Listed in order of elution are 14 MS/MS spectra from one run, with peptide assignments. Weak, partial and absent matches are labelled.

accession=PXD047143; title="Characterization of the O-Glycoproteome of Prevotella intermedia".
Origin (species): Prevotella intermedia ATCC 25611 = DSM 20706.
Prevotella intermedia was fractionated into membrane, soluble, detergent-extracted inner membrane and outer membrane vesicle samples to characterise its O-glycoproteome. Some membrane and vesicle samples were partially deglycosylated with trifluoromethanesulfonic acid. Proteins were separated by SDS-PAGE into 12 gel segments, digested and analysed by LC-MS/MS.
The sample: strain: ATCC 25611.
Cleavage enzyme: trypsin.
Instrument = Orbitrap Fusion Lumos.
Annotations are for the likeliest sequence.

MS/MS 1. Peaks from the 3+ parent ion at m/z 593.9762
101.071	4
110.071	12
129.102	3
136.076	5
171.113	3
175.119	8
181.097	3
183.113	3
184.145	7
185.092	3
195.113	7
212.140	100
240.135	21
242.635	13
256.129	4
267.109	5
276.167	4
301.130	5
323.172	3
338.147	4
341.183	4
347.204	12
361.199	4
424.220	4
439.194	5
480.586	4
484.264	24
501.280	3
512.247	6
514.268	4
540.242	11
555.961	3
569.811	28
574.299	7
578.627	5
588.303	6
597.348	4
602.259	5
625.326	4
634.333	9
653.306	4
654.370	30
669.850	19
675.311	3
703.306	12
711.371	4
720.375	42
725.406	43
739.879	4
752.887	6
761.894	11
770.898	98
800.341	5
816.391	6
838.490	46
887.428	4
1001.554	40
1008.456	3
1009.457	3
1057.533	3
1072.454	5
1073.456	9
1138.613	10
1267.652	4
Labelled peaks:
175.119	y1 +R
276.167	y2 +T
347.204	y3 +A
484.264	y4 +H
242.635	y4^2+
597.348	y5 +I
654.370	y6 +G
725.406	y7 +A
838.490	y8 +L
1001.554	y9 +Y
501.280	y9^2+
1138.613	y10 +H
569.811	y10^2+
1267.652	y11 +E
634.333	y11^2+
669.850	y12^2+ +A
720.375	y13^2+ +T
480.586	y13^3+
770.898	y14^2+ +T
514.268	y14^3+
240.135	b2 +(+26.02)-NV
341.183	b3 +T
752.887	b14^2+
625.326	y11-H2O^2+
711.371	y13-H2O^2+
761.894	y14-H2O^2+
323.172	b3-H2O
424.220	b4-H2O
212.140	a2
588.303	p-NH3^3+
171.113	int(GI)
267.109	int(EH)
301.130	int(HY)
338.147	int(AEH)
439.194	int(TAEH)
110.071	H immonium
136.076	Y immonium
Proposed peptide: (+26.02)-NVTTAEHYLAGIHATR
Est. probability: 0.85
Close rivals: something unlisted (0.15)
Measured neutral mass: 1778.907 Da; Residues the ladder does not order: N1-V2

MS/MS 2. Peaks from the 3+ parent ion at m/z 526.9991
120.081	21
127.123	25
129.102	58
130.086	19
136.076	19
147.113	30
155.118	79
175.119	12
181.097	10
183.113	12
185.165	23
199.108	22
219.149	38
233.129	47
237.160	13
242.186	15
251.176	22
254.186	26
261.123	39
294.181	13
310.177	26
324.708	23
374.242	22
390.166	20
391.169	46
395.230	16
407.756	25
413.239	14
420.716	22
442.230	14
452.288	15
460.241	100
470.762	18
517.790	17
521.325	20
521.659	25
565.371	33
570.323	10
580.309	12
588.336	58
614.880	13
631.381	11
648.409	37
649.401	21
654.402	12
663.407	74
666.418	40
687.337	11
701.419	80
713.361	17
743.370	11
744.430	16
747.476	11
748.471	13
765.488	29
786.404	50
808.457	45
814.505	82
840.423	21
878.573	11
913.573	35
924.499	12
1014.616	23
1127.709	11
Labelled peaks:
147.113	y1 +K
460.241	y4 +PTD
588.336	y5 +K
701.419	y6 +I
814.505	y7 +I
407.756	y7^2+
913.573	y8 +V
1014.616	y9 +T
1127.709	y10 +L
614.880	y11^2+ +T
663.407	y12^2+ +P
155.118	b1 +(+26.02)-K
254.186	b2 +V
452.288	b4 +PT
565.371	b5 +L
666.418	b6 +T
765.488	b7 +V
878.573	b8 +I
129.102	y1-H2O
130.086	y1-NH3
442.230	y4-H2O
570.323	y5-H2O
654.402	y12-H2O^2+
237.160	b2-NH3
648.409	b6-H2O
324.708	b6-H2O^2+
747.476	b7-H2O
374.242	b7-H2O^2+
127.123	a1
521.325	p-NH3^3+
181.097	int(PT-H2O)
199.108	int(PT)
242.186	int(IK)
413.239	int(PTLT)
521.659	p-NH3^3+ 13C
Proposed peptide: (+26.02)-KVPTLTVIIKPTDK
Est. probability: 0.90
Measured neutral mass: 1577.975 Da; Residues the ladder does not order: P11-D13

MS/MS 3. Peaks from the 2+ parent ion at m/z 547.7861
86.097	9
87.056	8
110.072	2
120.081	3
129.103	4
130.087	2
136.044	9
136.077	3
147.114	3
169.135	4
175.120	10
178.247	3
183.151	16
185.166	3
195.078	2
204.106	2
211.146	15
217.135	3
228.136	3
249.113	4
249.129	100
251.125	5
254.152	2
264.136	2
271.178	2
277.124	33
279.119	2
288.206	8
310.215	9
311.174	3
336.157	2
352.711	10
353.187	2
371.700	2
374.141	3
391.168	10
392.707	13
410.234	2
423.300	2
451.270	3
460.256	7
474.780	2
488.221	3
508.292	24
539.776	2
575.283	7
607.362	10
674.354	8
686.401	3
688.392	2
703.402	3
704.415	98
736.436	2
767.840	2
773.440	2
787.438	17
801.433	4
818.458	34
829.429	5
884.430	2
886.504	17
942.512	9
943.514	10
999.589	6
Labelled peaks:
175.120	y1 +R
288.206	y2 +L
451.270	y3 +Y
508.292	y4 +G
607.362	y5 +V
704.415	y6 +P
352.711	y6^2+
818.458	y7 +N
277.124	b2 +M(+31.99)L
391.168	b3 +N
488.221	b4 +P
271.178	y2-NH3
801.433	y7-NH3
374.141	b3-NH3
136.044	a1
249.129	a2
228.136	int(LN)
254.152	int(PVG)
311.174	int(NPV)
86.097	L/I immonium
87.056	N immonium
136.077	Y immonium
Proposed peptide: M(+31.99)LNPVGYLR
Est. probability: 0.85
Close rivals: something unlisted (0.15)
Molecular formula: C48H79N13O14S; Measured neutral mass: 1093.558 Da; Residues the ladder does not order: M1-L2

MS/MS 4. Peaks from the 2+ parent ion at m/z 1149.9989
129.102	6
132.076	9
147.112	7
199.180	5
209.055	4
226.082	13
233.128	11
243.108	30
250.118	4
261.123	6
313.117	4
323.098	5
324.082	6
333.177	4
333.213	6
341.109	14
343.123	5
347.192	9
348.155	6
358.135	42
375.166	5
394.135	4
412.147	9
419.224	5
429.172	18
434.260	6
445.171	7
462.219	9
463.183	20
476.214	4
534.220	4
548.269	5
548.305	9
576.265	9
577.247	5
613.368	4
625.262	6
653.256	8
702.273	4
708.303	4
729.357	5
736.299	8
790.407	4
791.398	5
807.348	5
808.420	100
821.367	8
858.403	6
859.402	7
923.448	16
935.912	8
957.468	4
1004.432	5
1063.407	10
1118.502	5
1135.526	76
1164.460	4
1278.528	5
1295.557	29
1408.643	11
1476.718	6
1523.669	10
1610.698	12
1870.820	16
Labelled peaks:
147.112	y1 +K
333.213	y3 +SV
434.260	y4 +T
548.305	y5 +N
808.420	y7 +PY
923.448	y8 +D
1135.526	y10 +PD
1295.557	y11 +C(+57.02)
1408.643	y12 +L
1523.669	y13 +D
1610.698	y14 +S
1870.820	y16 +PY
935.912	y16^2+
243.108	b2 +NQ
358.135	b3 +D
429.172	b4 +A
1004.432	b9
1164.460	b10 +C(+57.02)
129.102	y1-H2O
790.407	y7-H2O
791.398	y7-NH3
1118.502	y10-NH3
1278.528	y11-NH3
226.082	b2-NH3
341.109	b3-NH3
412.147	b4-NH3
233.128	int(PY-CO)
261.123	int(PY)
348.155	int(PYS)
375.166	int(PYN)
463.183	int(PYSD)
476.214	int(PYNT)
576.265	int(PYSDL)
702.273	int(PDDPYN)
736.299	int(PYSDLC(+57.02))
Proposed peptide: NQDAPYSDLC(+57.02)PDDPYNTSVK
Est. probability: 0.99
Molecular formula: C97H143N25O38S; Measured neutral mass: 2297.983 Da; Peptide ends: one end was not made by the enzyme; Residues the ladder does not order: N1-Q2, P5-Y6, P11-D12, P14-Y15, S18-V19

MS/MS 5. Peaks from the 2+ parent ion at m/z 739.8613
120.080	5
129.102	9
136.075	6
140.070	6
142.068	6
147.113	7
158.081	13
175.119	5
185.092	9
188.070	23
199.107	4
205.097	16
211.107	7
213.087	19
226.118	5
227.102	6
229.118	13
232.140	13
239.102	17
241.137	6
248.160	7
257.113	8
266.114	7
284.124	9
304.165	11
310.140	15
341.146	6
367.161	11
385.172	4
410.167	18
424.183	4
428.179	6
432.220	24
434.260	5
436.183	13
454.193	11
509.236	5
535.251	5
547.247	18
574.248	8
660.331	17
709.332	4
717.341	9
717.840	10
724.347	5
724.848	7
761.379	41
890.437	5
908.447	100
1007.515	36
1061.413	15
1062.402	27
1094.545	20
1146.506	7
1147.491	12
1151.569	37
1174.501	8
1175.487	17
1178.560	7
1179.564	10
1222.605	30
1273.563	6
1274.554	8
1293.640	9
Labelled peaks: none made
Proposed peptide: no reliable match
Measured neutral mass: 1477.708 Da

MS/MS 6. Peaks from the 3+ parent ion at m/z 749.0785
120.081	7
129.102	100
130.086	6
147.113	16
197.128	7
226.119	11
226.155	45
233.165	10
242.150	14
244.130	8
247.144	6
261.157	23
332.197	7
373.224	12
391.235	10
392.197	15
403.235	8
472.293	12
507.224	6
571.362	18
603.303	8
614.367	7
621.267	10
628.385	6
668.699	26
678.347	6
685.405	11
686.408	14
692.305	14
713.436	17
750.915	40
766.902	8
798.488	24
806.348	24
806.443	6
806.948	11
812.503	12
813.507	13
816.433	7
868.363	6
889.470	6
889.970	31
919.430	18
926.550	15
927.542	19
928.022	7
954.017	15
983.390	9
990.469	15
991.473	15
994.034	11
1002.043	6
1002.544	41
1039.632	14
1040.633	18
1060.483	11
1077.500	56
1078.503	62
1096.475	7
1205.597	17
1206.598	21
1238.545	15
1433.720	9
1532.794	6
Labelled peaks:
147.113	y1 +K
261.157	y2 +N
392.197	y3 +M
507.224	y4 +D
621.267	y5 +N
692.305	y6 +A
806.348	y7 +N
919.430	y8 +L
990.469	y9 +A
1077.500	y10 +S
1205.597	y11 +K
603.303	y11^2+
889.470	y16^2+
1002.043	y18^2+ +PK
242.150	b3 +GAL
614.367	b6 +PKF
713.436	b7 +V
812.503	b8 +V
926.550	b9 +N
1039.632	b10 +I
129.102	y1-H2O
130.086	y1-NH3
244.130	y2-NH3
1060.483	y10-NH3
373.224	int(PKF)
472.293	int(PKFV)
571.362	int(PKFVV)
685.405	int(PKFVVN)
120.081	F immonium
686.408	int(PKFVVN) 13C
813.507	b8 13C
889.970	y16^2+ 13C
991.473	y9 13C
1002.544	y18^2+ 13C
1040.633	b10 13C
1078.503	y10 13C
1206.598	y11 13C
Proposed peptide: GALPKFVVNIKSALNANDMNK picked at isotope +1
Est. probability: 0.95
Molecular formula: C99H166N28O29S; Measured neutral mass: 2244.214 Da (M+1 peak); Residues the ladder does not order: G1-L3, P4-K5

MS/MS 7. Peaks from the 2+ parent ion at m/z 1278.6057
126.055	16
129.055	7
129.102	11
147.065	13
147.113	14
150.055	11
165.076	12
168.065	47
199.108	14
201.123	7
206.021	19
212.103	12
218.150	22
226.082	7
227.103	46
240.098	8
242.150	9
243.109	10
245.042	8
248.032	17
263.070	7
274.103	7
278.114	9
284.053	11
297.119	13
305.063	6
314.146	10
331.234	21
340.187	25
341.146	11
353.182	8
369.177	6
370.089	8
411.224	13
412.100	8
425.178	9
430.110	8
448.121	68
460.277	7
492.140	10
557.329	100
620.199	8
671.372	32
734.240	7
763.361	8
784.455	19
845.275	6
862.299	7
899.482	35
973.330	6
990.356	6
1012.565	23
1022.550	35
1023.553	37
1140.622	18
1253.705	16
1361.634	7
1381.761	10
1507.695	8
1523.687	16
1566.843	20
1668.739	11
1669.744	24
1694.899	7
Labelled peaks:
147.113	y1 +K
218.150	y2 +A
331.234	y3 +I
460.277	y4 +E
557.329	y5 +P
671.372	y6 +N
784.455	y7 +L
899.482	y8 +D
1012.565	y9 +I
1140.622	y10 +Q
1253.705	y11 +L
1381.761	y12 +Q
1566.843	y14 +GQ
1694.899	y15 +Q
263.070	b2 +M(+15.99)D
492.140	b4 +NN(+0.98)
620.199	b5 +Q
734.240	b6 +N
862.299	b7 +Q
990.356	b8 +Q
129.102	y1-H2O
201.123	y2-NH3
845.275	b7-NH3
973.330	b8-NH3
314.146	int(QQG)
340.187	int(PEI)
341.146	int(NPE)
411.224	int(PEIA)
Proposed peptide: M(+15.99)DNN(+0.98)QNQQGQQLQIDLNPEIAK
Est. probability: 0.60
Close rivals: M(+15.99)DN(+0.98)NQNQQGQQLQIDLNPEIAK (0.35)
The peaks do not settle the modification site.
Measured neutral mass: 2555.197 Da

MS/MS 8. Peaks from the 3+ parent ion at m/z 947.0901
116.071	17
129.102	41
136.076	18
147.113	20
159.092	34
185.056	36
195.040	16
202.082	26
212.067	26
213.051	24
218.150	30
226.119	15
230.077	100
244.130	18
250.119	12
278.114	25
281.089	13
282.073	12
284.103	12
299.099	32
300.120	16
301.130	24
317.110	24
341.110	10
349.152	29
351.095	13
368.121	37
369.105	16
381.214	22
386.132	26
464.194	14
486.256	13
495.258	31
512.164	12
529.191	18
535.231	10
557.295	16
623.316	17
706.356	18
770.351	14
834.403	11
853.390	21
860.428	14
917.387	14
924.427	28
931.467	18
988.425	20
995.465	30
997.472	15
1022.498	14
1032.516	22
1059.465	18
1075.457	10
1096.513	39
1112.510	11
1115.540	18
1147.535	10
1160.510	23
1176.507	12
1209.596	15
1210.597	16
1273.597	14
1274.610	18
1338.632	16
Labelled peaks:
147.113	y1 +K
218.150	y2 +A
381.214	y3 +Y
495.258	y4 +N
623.316	y5 +Q
770.351	y6 +M(+15.99)
230.077	b2 +DN
317.110	b3 +S
129.102	y1-H2O
706.356	y6-CH4SO
212.067	b2-H2O
213.051	b2-NH3
299.099	b3-H2O
202.082	a2
226.119	int(TAA-H2O)
244.130	int(TAA)
349.152	int(NYA)
464.194	int(WNY)
486.256	int(LDKE)
535.231	int(WNYA)
136.076	Y immonium
159.092	W immonium
Proposed peptide: DNSNEWNYALDKELTAAMM(+15.99)QNYAK picked at isotope +3
Est. probability: 0.45
Close rivals: DNSN(+0.98)EWNYALDKELTAAMM(+15.99)QNYAK picked at isotope +2 (0.20); DNSNEWN(+0.98)YALDKELTAAMM(+15.99)QNYAK picked at isotope +2 (0.20); something unlisted (0.15)
A deamidated peptide is hard to tell from a heavier isotope of the unmodified one.
Measured neutral mass: 2838.248 Da (M+3 peak)

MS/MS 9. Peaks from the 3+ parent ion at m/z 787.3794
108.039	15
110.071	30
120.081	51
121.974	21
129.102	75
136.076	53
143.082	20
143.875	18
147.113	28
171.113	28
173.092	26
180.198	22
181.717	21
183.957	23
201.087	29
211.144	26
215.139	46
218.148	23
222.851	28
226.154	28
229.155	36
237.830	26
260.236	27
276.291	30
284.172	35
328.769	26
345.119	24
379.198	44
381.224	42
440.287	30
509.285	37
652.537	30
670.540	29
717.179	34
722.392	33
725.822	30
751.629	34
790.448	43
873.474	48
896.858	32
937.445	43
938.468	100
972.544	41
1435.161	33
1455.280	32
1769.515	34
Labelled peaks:
147.113	y1 +K
284.172	y2 +H
381.224	y3 +P
509.285	y5 +GA
722.392	y7 +NV
938.468	y9 +SE
937.445	y16^2+
201.087	b2 +EA
129.102	y1-H2O
173.092	a2
110.071	H immonium
120.081	F immonium
Proposed peptide: EALTAPMFQM(+15.99)WVSENVGAPHK picked at isotope +1
Est. probability: 0.50
Close rivals: EALTAPM(+15.99)FQMWVSENVGAPHK picked at isotope +1 (0.25); EALTAPMFQMW(+15.99)VSENVGAPHK picked at isotope +1 (0.10)
The peaks do not settle the modification site.
Measured neutral mass: 2359.116 Da (M+1 peak)

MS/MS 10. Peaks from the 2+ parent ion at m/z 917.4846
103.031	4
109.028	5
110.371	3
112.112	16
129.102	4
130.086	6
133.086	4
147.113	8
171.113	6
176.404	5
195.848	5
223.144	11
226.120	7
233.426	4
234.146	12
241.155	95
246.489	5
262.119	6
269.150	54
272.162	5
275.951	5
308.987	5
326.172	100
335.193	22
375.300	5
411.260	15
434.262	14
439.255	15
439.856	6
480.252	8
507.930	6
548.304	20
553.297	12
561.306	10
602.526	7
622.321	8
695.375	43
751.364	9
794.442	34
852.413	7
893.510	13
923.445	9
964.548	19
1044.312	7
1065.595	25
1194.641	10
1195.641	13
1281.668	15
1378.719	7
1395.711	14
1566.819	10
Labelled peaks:
147.113	y1 +K
234.146	y2 +S
335.193	y3 +T
434.262	y4 +V
548.304	y5 +N
695.375	y6 +F
794.442	y7 +V
893.510	y8 +V
964.548	y9 +A
1065.595	y10 +T
1194.641	y11 +E
1281.668	y12 +S
1395.711	y13 +N
269.150	b2 +(+26.02)-EL
326.172	b3 +G
439.255	b4 +L
553.297	b5 +N
129.102	y1-H2O
130.086	y1-NH3
622.321	b6-H2O
751.364	b7-H2O
852.413	b8-H2O
923.445	b9-H2O
241.155	a2
411.260	a4
171.113	int(LG)
262.119	int(FN)
272.162	int(TAV)
1195.641	y11 13C
Proposed peptide: (+26.02)-ELGLNSETAVVFNVTSK
Est. probability: 0.90
Taxon: Prevotella intermedia; Measured neutral mass: 1832.955 Da; Residues the ladder does not order: E1-L2

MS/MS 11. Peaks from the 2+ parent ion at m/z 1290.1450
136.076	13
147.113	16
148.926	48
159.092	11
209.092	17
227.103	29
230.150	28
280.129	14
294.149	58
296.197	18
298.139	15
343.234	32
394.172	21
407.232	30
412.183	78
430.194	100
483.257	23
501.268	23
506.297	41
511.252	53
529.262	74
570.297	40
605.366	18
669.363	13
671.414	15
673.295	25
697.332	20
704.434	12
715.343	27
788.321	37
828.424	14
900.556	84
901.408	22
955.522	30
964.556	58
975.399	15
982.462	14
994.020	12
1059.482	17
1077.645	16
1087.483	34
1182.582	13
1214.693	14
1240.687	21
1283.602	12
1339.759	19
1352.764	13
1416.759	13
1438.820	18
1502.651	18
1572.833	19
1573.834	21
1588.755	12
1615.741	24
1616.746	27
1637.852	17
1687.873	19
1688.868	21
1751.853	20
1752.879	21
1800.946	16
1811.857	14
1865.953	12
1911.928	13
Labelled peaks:
147.113	y1 +K
294.149	y2 +M(+15.99)
407.232	y3 +L
570.297	y4 +Y
669.363	y5 +V
964.556	y8 +PVV
1077.645	y9 +L
1214.693	y10 +H
1416.759	y12 +SD
1751.853	y15 +DGY
430.194	b5
529.262	b6 +V
715.343	b7 +W
828.424	b8 +L
1502.651	b14
1615.741	b15 +L
1811.857	b17 +PV
230.150	y2-CH4SO
343.234	y3-CH4SO
506.297	y4-CH4SO
605.366	y5-CH4SO
704.434	y6-CH4SO
900.556	y8-CH4SO
1352.764	y12-CH4SO
1572.833	y14-CH4SO
1687.873	y15-CH4SO
1800.946	y16-CH4SO
227.103	b2-H2O
298.139	b3-H2O
412.183	b5-H2O
511.252	b6-H2O
697.332	b7-H2O
982.462	b10-H2O
501.268	a6
296.197	int(PVV)
671.414	int(PVVVYL)
136.076	Y immonium
159.092	W immonium
1573.834	y14-CH4SO 13C
1616.746	b15 13C
1688.868	y15-CH4SO 13C
Proposed peptide: (+42.01)-TTAGGVWLDGYSDHLPVVVYLM(+15.99)K
Est. probability: 0.85
Close rivals: something unlisted (0.15)
Molecular formula: C119H179N27O35S; Measured neutral mass: 2578.275 Da; Residues the ladder does not order: T1-G5, D9-Y11, S12-D13, P16-V17

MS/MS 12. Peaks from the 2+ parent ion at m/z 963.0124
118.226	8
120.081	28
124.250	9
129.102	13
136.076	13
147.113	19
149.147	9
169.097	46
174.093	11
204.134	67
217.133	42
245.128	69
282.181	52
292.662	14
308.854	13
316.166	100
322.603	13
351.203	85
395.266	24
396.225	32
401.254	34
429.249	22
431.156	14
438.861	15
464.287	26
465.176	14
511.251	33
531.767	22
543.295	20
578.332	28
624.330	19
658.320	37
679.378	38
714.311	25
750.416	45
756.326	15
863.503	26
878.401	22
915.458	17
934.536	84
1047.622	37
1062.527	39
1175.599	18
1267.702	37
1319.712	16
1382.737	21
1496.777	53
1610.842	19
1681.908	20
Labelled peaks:
147.113	y1 +K
204.134	y2 +G
351.203	y3 +F
464.287	y4 +L
578.332	y5 +N
679.378	y6 +T
750.416	y7 +A
863.503	y8 +L
934.536	y9 +A
1047.622	y10 +I
1267.702	y12 +GY
1382.737	y13 +N(+0.98)
1496.777	y14 +N
245.128	b2 +FP
316.166	b3 +A
429.249	b4 +L
543.295	b5 +N
658.320	b6 +N(+0.98)
878.401	b8 +GY
1062.527	b10 +IA
129.102	y1-H2O
217.133	a2
401.254	a4
169.097	int(PA)
282.181	int(PAL)
396.225	int(PALN)
511.251	int(PALNN(+0.98))
120.081	F immonium
136.076	Y immonium
Proposed peptide: FPALNN(+0.98)GYIALATNLFGK
Est. probability: 0.95
Molecular formula: C91H137N21O25; Measured neutral mass: 1924.010 Da; Residues the ladder does not order: F1-P2, G7-Y8

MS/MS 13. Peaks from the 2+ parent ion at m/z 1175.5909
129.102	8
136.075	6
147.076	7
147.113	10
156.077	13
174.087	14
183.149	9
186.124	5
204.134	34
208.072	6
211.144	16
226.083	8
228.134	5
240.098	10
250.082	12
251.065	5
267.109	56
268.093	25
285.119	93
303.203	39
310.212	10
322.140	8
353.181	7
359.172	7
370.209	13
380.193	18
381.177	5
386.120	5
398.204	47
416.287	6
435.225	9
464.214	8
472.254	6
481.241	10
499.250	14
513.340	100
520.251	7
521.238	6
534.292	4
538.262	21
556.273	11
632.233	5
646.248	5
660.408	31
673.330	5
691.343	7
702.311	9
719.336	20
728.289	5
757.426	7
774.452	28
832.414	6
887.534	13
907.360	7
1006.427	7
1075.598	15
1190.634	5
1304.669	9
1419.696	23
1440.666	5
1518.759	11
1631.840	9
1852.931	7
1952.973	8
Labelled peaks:
147.113	y1 +K
204.134	y2 +G
303.203	y3 +V
416.287	y4 +I
513.340	y5 +P
660.408	y6 +F
774.452	y7 +N
887.534	y8 +I
1075.598	y10 +GM
1190.634	y11 +D
1304.669	y12 +N
1419.696	y13 +D
1518.759	y14 +V
1631.840	y15 +L
1952.973	y18 +TGY
285.119	b2 +(+42.01)-NQ
398.204	b3 +I
499.250	b4 +T
556.273	b5 +G
719.336	b6 +Y
832.414	b7 +L
129.102	y1-H2O
186.124	y2-H2O
757.426	y7-NH3
267.109	b2-H2O
268.093	b2-NH3
380.193	b3-H2O
381.177	b3-NH3
481.241	b4-H2O
538.262	b5-H2O
702.311	b6-NH3
370.209	a3
691.343	a6
183.149	int(PI-CO)
211.144	int(PI)
228.134	int(IN)
310.212	int(PIV)
322.140	int(TGY)
359.172	int(MIN)
435.225	int(ITGY)
472.254	int(INFP)
136.075	Y immonium
Proposed peptide: (+42.01)-NQITGYLVDNDGMINFPIVGK
Est. probability: 0.75
Close rivals: something unlisted (0.25)
Measured neutral mass: 2349.167 Da

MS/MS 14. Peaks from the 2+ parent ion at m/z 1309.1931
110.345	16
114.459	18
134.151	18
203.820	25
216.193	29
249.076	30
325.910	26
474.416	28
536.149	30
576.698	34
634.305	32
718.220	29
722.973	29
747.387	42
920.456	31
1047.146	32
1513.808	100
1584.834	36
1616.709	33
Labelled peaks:
634.305	y5
747.387	y6 +L
1513.808	y14
1584.834	y15 +A
920.456	b9
Proposed peptide: AGIAIAEMYLAPLALADSVLTE(+14.02)NEK
Est. probability: 0.20
Close rivals: AGIAIAEMYLAPLALADSVLTENE(+14.02)K (0.20); something unlisted (0.60)
The peaks do not settle the modification site.
Measured neutral mass: 2616.372 Da